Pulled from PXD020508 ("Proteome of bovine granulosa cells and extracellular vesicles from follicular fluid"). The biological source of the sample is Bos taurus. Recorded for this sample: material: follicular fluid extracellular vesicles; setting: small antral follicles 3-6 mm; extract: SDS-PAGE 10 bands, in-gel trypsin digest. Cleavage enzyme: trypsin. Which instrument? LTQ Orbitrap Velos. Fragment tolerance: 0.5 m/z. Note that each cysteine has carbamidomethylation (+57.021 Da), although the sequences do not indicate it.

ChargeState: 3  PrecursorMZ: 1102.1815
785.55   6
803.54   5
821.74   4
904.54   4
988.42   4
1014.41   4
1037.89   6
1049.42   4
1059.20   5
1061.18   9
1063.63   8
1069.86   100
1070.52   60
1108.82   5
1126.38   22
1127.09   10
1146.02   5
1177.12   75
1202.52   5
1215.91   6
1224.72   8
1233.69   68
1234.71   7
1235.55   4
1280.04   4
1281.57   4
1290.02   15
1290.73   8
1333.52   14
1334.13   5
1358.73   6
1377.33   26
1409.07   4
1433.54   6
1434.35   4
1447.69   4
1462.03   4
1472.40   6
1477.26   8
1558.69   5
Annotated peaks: [(1447.69, "y12"), (1069.86, "y18^2+"), (1126.38, "y19^2+ +L"), (1177.12, "y20^2+ +T"), (1233.69, "y21^2+ +L"), (1290.02, "y22^2+ +I"), (1333.52, "y23^2+ +S"), (1377.33, "y24^2+ +S"), (1477.26, "y26^2+ +SL"), (1061.18, "y18-H2O^2+")]
Matches: {"STYSLSSILTLPSSEYQSHDAYTCE[Methyl]VSHK": 0.60, "STYSLSSILTLPSSEYQSHD[Methyl]AYTCEVSHK": 0.05, "STYSLSSILTLPSSEYQSHDAYTCEVSHK[Methyl]": 0.05, "STYSLSSILTLPSSE[Methyl]YQSHDAYTCEVSHK": 0.05, "something unlisted": 0.25}